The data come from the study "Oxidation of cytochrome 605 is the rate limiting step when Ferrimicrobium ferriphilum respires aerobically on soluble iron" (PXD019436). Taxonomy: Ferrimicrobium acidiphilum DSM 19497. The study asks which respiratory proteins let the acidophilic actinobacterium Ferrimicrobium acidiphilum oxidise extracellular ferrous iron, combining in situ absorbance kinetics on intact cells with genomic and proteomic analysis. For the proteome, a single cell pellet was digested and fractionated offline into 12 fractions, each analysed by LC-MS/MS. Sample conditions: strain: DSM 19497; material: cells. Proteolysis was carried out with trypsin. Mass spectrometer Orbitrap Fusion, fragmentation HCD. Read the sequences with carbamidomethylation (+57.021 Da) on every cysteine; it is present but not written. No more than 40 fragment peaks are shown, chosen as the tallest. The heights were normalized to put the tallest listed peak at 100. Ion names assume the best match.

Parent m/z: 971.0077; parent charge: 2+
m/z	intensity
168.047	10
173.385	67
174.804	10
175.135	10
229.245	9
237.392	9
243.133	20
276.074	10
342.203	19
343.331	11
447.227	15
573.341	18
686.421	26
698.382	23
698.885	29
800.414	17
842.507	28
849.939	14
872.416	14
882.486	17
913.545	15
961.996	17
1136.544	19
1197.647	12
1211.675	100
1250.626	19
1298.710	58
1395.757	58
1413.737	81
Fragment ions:
m/z 1211.675: y12
m/z 1413.737: y14
m/z 1298.710: y13
m/z 842.507: y8
m/z 686.421: y6
m/z 243.133: b2
m/z 342.203: b3
m/z 573.341: y5
m/z 800.414: y15++
m/z 961.996: precursor-H2O++
m/z 913.545: y9
m/z 849.939: y16++
Leading candidate: LEVWDSPNSAGVIIDAVR
Confidence: 99%
Modifications: none | Chemical formula: C86H137N23O28 | Theoretical neutral mass: 1940.0003 Da | Precursor mass error: +0.3 ppm | Matched intensity: 55% | Bonds covered: 9 of 17 | Precursor neutral mass: 1940.001 Da | Residues the ladder does not order: L1-E2, P7-S9, G11-V12, I14-R18